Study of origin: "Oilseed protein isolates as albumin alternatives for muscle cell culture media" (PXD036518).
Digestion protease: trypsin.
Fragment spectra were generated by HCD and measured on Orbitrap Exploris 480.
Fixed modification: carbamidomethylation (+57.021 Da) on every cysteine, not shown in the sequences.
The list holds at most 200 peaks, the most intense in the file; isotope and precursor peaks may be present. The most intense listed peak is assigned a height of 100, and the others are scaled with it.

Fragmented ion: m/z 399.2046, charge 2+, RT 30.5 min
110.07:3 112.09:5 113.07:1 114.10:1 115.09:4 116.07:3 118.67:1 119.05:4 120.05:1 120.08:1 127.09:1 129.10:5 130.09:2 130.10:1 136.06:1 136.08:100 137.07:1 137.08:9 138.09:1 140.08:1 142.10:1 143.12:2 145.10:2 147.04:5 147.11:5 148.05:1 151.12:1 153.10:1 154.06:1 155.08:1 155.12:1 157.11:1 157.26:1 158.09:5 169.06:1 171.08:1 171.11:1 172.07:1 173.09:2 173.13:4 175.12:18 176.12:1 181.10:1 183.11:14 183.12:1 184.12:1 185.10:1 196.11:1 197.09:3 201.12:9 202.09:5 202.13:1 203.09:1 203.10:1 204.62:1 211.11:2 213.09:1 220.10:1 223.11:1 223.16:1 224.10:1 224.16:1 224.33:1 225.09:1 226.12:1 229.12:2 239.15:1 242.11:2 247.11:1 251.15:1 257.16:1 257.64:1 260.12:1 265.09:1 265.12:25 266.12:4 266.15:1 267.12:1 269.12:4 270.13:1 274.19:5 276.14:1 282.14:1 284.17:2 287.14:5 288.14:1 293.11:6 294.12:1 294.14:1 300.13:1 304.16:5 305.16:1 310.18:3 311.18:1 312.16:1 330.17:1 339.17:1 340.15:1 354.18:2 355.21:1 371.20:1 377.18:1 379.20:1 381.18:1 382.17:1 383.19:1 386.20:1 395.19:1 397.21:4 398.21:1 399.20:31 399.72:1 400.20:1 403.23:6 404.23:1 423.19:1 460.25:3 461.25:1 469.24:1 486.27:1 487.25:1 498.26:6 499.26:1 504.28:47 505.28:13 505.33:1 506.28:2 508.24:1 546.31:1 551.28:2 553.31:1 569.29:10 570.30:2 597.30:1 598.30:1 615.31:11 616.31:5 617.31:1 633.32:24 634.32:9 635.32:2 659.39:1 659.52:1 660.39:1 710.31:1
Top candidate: EVATSYK (fairly confident)
Intensity explained: 33%
Bonds covered: 5 of 6
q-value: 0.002
Neutral mass: 796.395 Da
Stretches of unproven order: E1-V2
Annotation: y1 = 147.11; y2 = 310.18; y3 = 397.21; y4 = 498.26; y5 = 569.29; b2 = 229.12; y1-H2O = 129.10; y1-NH3 = 130.09; y3-H2O = 379.20; y5-H2O = 551.28; y5-H2O²⁺ = 276.14; b2-H2O = 211.11; b3-H2O = 282.14; b4-H2O = 383.19; a2 = 201.12; internal-ATS-H2O = 242.11; internal-ATS = 260.12; internal-ATSY = 423.19; Y immonium = 136.08; Y immonium+i = 137.08; a2+i = 202.13; y2+i = 311.18; y3+i = 398.21; y4+i = 499.26; y5+i = 570.30